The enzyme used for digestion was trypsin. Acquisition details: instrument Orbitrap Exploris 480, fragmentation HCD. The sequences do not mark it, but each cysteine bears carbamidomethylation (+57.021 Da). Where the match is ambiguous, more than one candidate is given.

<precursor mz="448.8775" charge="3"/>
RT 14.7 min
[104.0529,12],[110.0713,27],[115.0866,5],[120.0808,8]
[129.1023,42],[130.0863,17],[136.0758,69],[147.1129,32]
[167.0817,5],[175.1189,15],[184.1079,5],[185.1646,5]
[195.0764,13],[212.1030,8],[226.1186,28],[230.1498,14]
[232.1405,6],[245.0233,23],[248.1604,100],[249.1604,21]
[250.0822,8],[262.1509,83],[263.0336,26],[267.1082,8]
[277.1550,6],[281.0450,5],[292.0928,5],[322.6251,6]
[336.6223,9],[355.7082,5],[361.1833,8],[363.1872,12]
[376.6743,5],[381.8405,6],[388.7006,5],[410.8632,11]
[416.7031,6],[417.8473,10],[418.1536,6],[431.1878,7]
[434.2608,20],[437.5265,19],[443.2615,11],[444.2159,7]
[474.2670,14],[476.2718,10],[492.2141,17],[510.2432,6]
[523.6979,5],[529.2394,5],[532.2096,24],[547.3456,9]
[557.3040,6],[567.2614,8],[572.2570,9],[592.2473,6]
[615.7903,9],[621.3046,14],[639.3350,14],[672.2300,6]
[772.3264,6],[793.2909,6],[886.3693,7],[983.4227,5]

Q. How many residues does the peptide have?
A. Peptide length = 11 residues.

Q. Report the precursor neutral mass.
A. 1343.611 Da, i.e. (m/z − 1.00728) × 3.

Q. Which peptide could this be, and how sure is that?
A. NPNNEHYLDTK [99%]

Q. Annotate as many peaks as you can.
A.
110.0713: imm H
129.1023: y1-H2O
130.0863: y1-NH3
136.0758: imm Y
147.1129: y1
184.1079: a2
195.0764: b2-NH3
212.1030: b2
230.1498: y2-H2O
248.1604: y2
363.1872: y3
388.7006: y6++
410.8632: y10+++
444.2159: y7-H2O++
476.2718: y4
510.2432: y8++
529.2394: int. HYLD
567.2614: y9++
592.2473: int. PNNEH
615.7903: y10++
639.3350: y5